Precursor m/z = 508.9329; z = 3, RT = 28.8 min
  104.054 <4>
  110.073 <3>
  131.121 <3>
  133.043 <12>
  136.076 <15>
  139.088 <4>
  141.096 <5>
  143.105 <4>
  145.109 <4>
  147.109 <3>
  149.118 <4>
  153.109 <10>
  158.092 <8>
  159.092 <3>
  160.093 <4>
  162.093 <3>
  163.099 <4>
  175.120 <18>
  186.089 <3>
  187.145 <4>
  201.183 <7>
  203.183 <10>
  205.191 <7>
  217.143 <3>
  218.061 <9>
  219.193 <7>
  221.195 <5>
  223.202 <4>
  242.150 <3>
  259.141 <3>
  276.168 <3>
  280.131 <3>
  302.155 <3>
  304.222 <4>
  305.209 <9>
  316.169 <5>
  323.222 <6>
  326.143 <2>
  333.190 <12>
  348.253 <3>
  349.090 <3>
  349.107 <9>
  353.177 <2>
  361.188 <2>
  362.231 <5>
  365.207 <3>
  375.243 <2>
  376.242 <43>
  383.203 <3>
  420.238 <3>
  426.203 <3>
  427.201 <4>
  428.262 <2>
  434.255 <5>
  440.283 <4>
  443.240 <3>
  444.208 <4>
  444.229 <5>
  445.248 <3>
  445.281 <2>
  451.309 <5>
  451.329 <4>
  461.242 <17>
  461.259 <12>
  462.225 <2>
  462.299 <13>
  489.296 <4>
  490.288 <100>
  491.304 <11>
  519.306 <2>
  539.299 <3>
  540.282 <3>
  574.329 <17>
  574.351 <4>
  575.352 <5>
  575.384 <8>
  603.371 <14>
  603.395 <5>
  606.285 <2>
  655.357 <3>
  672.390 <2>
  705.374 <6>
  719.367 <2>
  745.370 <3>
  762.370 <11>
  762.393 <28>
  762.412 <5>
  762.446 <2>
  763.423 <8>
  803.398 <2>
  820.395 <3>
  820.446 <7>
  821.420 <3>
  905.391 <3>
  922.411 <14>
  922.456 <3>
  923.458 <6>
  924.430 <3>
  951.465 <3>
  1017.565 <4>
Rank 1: (itraq8)-ANIC(cam)GMIQGTR
Confidence: firm, 99%
Close rivals: none close
Modified residues: an iTRAQ 8-plex tag on the N-terminus and carbamidomethylation on C4 | Formula: C55[13C]7H109N20[15N]O19S2 | Matched intensity: 46% | Bond coverage: 9 of 10 | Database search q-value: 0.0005 | From protein: Meprin A subunit (MEP1A, A0ABI7Z3R8) | Residues: 274-284 | Species: Felis catus | Residues the ladder does not order: A1-N2
Peak labels: imm(M) at 104.054, imm(C(cam)) at 133.043, y1-NH3 at 158.092, y1 at 175.120, internal C(cam)G at 218.061, internal IQ at 242.150, y2-NH3 at 259.141, y2 at 276.168, internal GMI at 302.155, whole tag at 305.209, y3 at 333.190, a1 at 348.253, y4-H2O at 443.240, y4 at 461.242, a2 at 462.299, b2 at 490.288, y5 at 574.329, a3 at 575.384, b3 at 603.371, y6 at 705.374, y7-NH3 at 745.370, y7 at 762.393, b5-NH3 at 803.398, y8-NH3 at 905.391, y8 at 922.411, b6 at 951.465

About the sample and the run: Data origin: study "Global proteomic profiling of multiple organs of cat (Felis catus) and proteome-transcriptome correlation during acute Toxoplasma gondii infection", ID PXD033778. The sample analysed here came from Felis catus. Recorded for this sample: time: 7 days post-infection. The proteins were cleaved with trypsin. Instrument of acquisition: TripleTOF 5600.